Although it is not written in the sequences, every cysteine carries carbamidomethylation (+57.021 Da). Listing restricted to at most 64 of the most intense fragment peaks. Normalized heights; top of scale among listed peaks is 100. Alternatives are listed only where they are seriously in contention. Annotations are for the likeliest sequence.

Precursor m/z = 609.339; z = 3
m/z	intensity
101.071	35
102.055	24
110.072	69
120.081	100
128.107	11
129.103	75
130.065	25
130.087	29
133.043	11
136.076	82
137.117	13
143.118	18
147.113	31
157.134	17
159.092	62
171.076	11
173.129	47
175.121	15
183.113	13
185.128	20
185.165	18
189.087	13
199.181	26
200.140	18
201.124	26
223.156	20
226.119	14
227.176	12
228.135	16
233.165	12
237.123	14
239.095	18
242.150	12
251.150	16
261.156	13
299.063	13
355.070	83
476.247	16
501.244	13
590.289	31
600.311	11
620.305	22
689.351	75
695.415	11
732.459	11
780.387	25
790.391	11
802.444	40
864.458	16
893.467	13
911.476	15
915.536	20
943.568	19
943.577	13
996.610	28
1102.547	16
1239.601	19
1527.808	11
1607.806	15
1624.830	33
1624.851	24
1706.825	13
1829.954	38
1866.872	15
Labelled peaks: 101.071 Q immonium; 102.055 a1; 129.103 y1-H2O; 130.087 y1-NH3; 147.113 y1; 189.087 a2; 261.156 y2; 476.247 y4; 590.289 y5; 689.351 y6; 780.387 b7-H2O; 802.444 y7; 893.467 b8-H2O; 911.476 b8; 915.536 y8
Possible peptides:
#1 ESPQDKLILLVNSQNK, 90%
Mods: none
Chemical formula: C79H136N22O27
Monoisotopic mass: 1824.9945 Da
Bonds covered: 7 of 15
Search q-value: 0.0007

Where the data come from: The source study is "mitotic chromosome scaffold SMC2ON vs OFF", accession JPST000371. Species of origin: Gallus gallus. enzyme=trypsin. Instrument of acquisition: LTQ Orbitrap Velos.